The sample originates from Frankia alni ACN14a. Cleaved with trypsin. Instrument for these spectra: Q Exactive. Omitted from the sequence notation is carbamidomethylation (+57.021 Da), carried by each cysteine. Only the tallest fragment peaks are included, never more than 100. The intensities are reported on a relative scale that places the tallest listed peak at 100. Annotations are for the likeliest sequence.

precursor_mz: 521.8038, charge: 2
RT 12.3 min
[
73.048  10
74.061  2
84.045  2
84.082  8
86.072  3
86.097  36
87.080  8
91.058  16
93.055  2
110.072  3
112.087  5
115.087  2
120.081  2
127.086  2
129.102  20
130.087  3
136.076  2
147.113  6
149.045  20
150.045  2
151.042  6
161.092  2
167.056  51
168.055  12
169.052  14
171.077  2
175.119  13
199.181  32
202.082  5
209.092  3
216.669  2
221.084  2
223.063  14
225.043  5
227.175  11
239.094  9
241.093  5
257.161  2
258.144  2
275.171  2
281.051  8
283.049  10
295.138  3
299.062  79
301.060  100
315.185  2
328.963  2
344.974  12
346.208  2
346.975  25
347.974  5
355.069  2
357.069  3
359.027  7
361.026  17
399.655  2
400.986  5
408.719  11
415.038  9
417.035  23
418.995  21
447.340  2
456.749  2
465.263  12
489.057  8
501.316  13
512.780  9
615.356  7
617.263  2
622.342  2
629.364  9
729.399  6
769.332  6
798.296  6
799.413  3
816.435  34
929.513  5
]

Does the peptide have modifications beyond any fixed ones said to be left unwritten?
No reportable modification.

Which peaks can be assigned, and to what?
ion	m/z
Imm-T	74.061
Imm-K-17	84.082
Imm-L/I	86.097
Imm-R-17	112.087
y1	175.119
a2	199.181
b2	227.175
y7^2	408.719
y8-17^2	456.749
y8^2	465.263
y4	501.316
y5	615.356
y6	729.399
y7-17	799.413
y7	816.435
y8	929.513

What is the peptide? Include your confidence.
LLSNNPTKR 0.99

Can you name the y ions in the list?
y1, y4, y5, y6, y7 and y8.

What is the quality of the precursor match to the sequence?
0.0 ppm, based on a calculated m/z of 521.8038.

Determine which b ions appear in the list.
b2.

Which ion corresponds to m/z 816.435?
The signal at m/z 816.435 corresponds to y7, namely the last 7 residues (SNNPTKR), charge 1+.